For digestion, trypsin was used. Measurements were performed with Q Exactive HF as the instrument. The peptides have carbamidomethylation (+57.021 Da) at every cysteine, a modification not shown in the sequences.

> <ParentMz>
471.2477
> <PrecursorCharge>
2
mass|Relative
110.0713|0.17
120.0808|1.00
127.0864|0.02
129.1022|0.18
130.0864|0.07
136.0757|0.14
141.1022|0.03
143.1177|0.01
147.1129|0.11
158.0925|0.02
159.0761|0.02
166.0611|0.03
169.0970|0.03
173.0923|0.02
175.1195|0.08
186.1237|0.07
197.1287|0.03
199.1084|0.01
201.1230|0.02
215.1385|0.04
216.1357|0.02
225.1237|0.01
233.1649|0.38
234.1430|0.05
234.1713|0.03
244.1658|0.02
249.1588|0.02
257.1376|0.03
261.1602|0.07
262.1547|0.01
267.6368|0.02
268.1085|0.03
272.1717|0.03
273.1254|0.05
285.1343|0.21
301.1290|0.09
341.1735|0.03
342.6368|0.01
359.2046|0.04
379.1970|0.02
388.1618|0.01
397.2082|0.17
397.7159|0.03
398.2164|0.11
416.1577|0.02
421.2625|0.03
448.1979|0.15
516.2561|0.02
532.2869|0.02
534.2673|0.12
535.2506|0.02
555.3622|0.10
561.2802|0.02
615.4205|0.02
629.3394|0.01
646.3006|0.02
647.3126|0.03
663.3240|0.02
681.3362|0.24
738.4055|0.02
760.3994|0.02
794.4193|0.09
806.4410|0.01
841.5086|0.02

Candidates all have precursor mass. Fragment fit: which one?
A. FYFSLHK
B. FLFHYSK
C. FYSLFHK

B fits best.

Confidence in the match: near certain, 99%
Assignments:
* 110.0713 = imm(H)
* 120.0808 = imm(F)
* 129.1022 = y1-18
* 130.0864 = y1-17
* 136.0757 = imm(Y)
* 147.1129 = y1
* 216.1357 = y2-18
* 233.1649 = a2
* 234.1430 = y2
* 257.1376 = internal FH-28
* 261.1602 = b2
* 267.6368 = y4^2
* 285.1343 = internal FH
* 301.1290 = internal HY
* 341.1735 = y5^2
* 379.1970 = y3-18
* 388.1618 = internal HYS
* 397.2082 = y3
* 397.7159 = y6^2
* 398.2164 = internal LFH
* 448.1979 = internal FHY
* 516.2561 = y4-18
* 534.2673 = y4
* 561.2802 = internal LFHY
* 663.3240 = y5-18
* 681.3362 = y5
* 794.4193 = y6